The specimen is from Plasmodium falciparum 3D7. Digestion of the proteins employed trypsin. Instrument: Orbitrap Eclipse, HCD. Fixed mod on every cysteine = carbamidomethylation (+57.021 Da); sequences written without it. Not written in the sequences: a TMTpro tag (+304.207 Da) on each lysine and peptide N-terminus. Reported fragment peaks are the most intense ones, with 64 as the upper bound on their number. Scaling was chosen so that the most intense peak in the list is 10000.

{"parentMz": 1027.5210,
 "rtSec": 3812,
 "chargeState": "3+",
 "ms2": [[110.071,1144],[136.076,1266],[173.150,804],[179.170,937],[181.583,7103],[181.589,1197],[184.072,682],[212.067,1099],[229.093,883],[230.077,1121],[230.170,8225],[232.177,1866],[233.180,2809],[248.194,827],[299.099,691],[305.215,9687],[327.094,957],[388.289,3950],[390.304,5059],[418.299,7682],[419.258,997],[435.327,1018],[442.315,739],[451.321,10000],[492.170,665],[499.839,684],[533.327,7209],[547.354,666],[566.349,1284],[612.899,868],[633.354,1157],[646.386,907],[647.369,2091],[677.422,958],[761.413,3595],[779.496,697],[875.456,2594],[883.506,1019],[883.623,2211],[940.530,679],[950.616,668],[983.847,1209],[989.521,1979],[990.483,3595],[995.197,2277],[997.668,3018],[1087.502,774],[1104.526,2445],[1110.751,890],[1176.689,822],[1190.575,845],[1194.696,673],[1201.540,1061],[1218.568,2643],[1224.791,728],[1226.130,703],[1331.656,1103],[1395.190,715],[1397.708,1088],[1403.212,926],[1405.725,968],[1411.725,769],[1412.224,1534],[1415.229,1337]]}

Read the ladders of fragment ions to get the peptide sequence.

The precursor at m/z 1027.5210, charge 3+, has a neutral mass of 3079.541 Da.

y series, reading in from the C-terminus, initial value water plus a proton (19.018):
y1 451.321: +432.303 = K(+304.21)
y2 883.623: +432.302 = K(+304.21)
y3 997.668: +114.045 = N
y4 1110.751: +113.083 = L/I
y5 1224.791: +114.040 = N
From the last y ion to the intact peptide (MH+): 1855.76 = a stretch that the mass alone does not identify

b series, N-terminal end first, starting from the mass of a proton (1.007):
b1 418.299: +417.292 = L/I with the terminal +304.21
b2 533.327: +115.028 = D
b3 647.369: +114.042 = N
b4 761.413: +114.044 = N
b5 875.456: +114.043 = N
b6 990.483: +115.027 = D
b7 1104.526: +114.043 = N
b8 1218.568: +114.042 = N
b9 1331.656: +113.088 = L/I

From b 1331.656, y 1224.791 and the neutral mass: 525.11 = a stretch that the mass alone does not identify

Result: LDNNNDNNL{525.11}NLNKK, incomplete where a mass is shown. L = Leu or Ile.

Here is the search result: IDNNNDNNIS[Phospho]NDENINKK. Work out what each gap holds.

S[Phospho]NDE weighs 525.111, for the gap of 525.11.
Its calculated mass is 3079.539 Da, and the precursor gives 3079.541.

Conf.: near certain, 99%
Identified fragments:
mz,ion
229.093,int(NN)
230.077,int(DN)
305.215,intact tag
390.304,a1
418.299,b1
442.315,y2++
451.321,y1
533.327,b2
547.354,int(NK)
612.899,y5++
647.369,b3
677.422,y6++
761.413,b4
875.456,b5
883.623,y2
990.483,b6
997.668,y3
1087.502,b7-NH3
1104.526,b7
1110.751,y4
1190.575,a8
1201.540,b8-NH3
1218.568,b8
1224.791,y5
1331.656,b9